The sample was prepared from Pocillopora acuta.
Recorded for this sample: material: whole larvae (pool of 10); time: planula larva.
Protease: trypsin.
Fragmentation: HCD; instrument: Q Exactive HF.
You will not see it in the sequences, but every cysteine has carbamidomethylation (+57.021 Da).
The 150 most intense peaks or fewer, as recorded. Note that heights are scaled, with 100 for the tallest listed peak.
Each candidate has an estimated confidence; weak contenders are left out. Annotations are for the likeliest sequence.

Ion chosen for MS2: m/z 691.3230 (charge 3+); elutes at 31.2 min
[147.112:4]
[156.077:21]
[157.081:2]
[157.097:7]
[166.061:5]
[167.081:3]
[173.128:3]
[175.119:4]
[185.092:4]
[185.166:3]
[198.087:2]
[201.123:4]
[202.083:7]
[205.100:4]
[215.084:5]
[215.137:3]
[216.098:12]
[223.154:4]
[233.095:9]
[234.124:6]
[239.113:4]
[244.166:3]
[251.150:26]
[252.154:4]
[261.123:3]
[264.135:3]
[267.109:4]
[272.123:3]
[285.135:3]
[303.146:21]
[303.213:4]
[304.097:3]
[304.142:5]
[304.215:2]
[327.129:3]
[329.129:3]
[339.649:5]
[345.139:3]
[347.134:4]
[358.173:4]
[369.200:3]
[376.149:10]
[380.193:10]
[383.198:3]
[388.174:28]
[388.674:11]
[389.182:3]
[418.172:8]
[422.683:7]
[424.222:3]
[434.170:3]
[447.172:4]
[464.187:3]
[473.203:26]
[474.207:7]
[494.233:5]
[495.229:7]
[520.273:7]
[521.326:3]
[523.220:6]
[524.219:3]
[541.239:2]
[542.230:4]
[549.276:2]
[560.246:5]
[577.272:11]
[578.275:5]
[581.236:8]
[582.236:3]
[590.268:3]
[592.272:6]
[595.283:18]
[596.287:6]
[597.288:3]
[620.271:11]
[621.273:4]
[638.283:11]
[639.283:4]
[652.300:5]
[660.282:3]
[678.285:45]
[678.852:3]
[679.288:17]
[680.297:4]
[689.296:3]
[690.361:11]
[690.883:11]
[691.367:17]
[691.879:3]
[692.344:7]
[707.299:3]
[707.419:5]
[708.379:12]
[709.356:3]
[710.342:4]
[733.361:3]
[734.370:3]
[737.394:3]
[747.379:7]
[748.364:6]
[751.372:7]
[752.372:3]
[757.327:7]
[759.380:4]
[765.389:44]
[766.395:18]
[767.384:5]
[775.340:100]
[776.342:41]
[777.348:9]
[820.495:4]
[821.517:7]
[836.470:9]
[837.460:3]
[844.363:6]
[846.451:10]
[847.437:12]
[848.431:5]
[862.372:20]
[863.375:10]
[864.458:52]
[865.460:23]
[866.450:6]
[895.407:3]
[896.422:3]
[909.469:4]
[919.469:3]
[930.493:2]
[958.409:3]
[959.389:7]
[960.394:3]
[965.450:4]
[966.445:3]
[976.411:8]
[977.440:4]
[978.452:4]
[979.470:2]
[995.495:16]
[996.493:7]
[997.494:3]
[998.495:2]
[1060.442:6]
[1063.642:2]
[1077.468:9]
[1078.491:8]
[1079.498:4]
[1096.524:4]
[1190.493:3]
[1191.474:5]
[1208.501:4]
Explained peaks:
y6+ 775.340
b8+ 864.458
y5+ 678.285
b7+ 765.389
y6+ isotope 776.342
y6++ 388.174
PPYD internal 473.203
b2+ 251.150
b8+ isotope 865.460
y2+ 303.146
y1+ 156.077
y7+ 862.372
b7+ isotope 766.395
b5+ 595.283
y5+ isotope 679.288
b9+ 995.495
b8-NH3+ 847.437
NT internal 216.098
y6++ isotope 388.674
b5-H2O+ 577.272
PPYDF internal 620.271
PYD internal 376.149
y7+ isotope 863.375
b3+ 380.193
b8-H2O+ 846.451
y6+ 2nd isotope 777.348
y9+ 1077.468
MT internal 233.095
y3+ 418.172
y8+ 976.411
y4+ 581.236
PPYD internal isotope 474.207
b9+ isotope 996.493
b7-H2O+ 747.379
y7-H2O++ 422.683
y6-H2O+ 757.327
NS internal 202.083
GV internal 157.097
y8-NH3+ 959.389
y9-NH3+ 1060.442
y7-H2O+ 844.363
b7-NH3+ 748.364
b5+ isotope 596.287
PYDF internal 523.220
y5++ 339.649
MT-H2O internal 215.084
b4+ 494.233
b5-H2O+ isotope 578.275
y10-NH3+ 1191.474
PPYDF internal isotope 621.273
HE-CO internal 239.113
y5+ 2nd isotope 680.297
a2+ 223.154
b2+ isotope 252.154
SP internal 185.092
MT-CO internal 205.100
HE internal 267.109
y10+ 1208.501
PPY internal 358.173
y2-H2O+ 285.135
y5-H2O+ 660.282
b9+ 2nd isotope 997.494
y4+ isotope 582.236
GVMT internal 389.182
a7+ 737.394
y8-NH3+ isotope 960.394
b7++ 383.198
SP-H2O internal 167.081
b8-NH3++ 424.222
ENT-H2O internal 327.129
MTNS internal 434.170
PY internal 261.123
y10-H2O+ 1190.493
PYDF internal isotope 524.219
ENT internal 345.139
b5+ 2nd isotope 597.288
TI internal 215.137
y8-H2O+ 958.409
y1+ isotope 157.081
b9+ 3rd isotope 998.495
NT-H2O internal 198.087
Proposed sequence: LHENTIGVMTNSPPYDFH
Posterior probability: 99%
Mods: none
Calculated monoisotopic mass: 2070.9469 Da
Matched intensity: 73%
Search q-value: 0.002
Residues the ladder does not order: L1-H2, I6-G7